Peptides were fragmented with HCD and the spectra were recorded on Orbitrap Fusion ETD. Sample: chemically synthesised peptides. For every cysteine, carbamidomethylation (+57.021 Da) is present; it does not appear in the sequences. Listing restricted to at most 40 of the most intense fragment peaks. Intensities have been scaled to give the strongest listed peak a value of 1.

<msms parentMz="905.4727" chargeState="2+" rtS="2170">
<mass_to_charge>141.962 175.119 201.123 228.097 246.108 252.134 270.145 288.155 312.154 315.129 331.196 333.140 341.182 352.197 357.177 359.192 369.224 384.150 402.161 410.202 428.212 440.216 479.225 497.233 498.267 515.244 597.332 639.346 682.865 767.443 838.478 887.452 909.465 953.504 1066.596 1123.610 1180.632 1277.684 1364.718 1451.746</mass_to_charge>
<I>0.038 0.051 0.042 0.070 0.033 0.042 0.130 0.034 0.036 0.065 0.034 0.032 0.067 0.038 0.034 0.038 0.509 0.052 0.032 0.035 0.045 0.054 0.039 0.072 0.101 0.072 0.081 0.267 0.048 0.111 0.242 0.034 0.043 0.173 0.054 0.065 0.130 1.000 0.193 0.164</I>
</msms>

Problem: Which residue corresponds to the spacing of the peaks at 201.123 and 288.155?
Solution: The gap comes to 87.032. The residue that fits is serine (S), residue mass 87.032.

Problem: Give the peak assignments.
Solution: {"175.12": "y_1", "201.12": "b_2", "228.10": "SSA-H2O internal", "246.11": "SSA internal", "270.15": "b_3-H2O", "288.16": "b_3", "331.20": "a_4", "333.14": "SSAS internal", "341.18": "b_4-H2O", "352.20": "y_3-NH3", "357.18": "GLDA internal", "359.19": "b_4", "369.22": "y_3", "428.21": "b_5-H2O", "440.22": "PGGLD internal", "498.27": "y_4", "515.24": "b_6-H2O", "597.33": "y_5", "639.35": "y_13^2", "682.87": "y_14^2", "767.44": "y_7", "838.48": "y_8", "953.50": "y_9", "1066.60": "y_10", "1123.61": "y_11", "1180.63": "y_12", "1277.68": "y_13", "1364.72": "y_14", "1451.75": "y_15"}

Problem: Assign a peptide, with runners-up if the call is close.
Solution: LSSASSPGGLDAGLVEPPR
How sure: confident, 99%

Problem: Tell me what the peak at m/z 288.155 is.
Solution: m/z 288.155 is assigned as b_3, that is, the first 3 residues (LSS), charge 1+.